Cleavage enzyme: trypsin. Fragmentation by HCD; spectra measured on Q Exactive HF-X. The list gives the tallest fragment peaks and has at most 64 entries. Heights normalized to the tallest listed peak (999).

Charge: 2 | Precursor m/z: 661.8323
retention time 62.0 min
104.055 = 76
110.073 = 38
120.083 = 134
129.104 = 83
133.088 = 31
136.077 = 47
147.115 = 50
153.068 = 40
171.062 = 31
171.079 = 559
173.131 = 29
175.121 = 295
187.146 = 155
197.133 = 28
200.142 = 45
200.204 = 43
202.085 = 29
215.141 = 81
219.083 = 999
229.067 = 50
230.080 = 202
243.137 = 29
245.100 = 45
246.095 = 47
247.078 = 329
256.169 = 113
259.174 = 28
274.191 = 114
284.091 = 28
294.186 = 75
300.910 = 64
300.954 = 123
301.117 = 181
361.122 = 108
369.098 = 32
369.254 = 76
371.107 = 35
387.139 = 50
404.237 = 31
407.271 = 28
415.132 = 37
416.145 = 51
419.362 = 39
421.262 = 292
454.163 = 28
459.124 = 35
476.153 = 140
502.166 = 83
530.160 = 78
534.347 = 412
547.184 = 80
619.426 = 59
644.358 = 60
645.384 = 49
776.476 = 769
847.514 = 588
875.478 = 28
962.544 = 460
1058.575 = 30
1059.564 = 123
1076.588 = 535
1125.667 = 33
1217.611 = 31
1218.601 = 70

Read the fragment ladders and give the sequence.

The neutral mass is 1321.650 Da for the 2+ precursor at m/z 661.8323.

y series, read from the C-terminus, starting from water plus a proton (19.018):
y1 175.121: +156.103 = R
y2 274.191: +99.070 = V
y3 421.262: +147.071 = F
y4 534.347: +113.085 = L/I
y6 776.476: +242.129 = a gap, perhaps E + L/I, or K + N
y7 847.514: +71.038 = A
y8 962.544: +115.030 = D
y9 1076.588: +114.044 = N
Subtracting the last y ion from MH+: 246.07 = a gap, perhaps D + M

b series, N-terminal residue first, counted from a proton (1.007):
b2 247.078: +246.071 = a gap, perhaps D + M
b3 361.122: +114.044 = N
b4 476.153: +115.031 = D
b5 547.184: +71.031 = A

Partial sequence: [246.071 Da]NDA[242.129 Da]LFVR. L = Leu or Ile.

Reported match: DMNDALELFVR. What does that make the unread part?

DM weighs 246.067, for the gap of 246.071.
LE weighs 242.127, for the gap of 242.129.
Peptide mass: 1321.634 Da (calculated).

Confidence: confident
Fragment matches:
104.055	imm M
120.083	imm F
175.121	y1
202.085	int ND-28
215.141	int LE-28
219.083	a2
229.067	b2-18
230.080	int ND
243.137	int LE
246.095	int MN
247.078	b2
274.191	y2
301.117	int NDA
361.122	b3
404.237	y3-17
421.262	y3
459.124	b4-17
476.153	b4
530.160	b5-17
534.347	y4
547.184	b5
645.384	y5-18
776.476	y6
847.514	y7
962.544	y8
1058.575	y9-18
1059.564	y9-17
1076.588	y9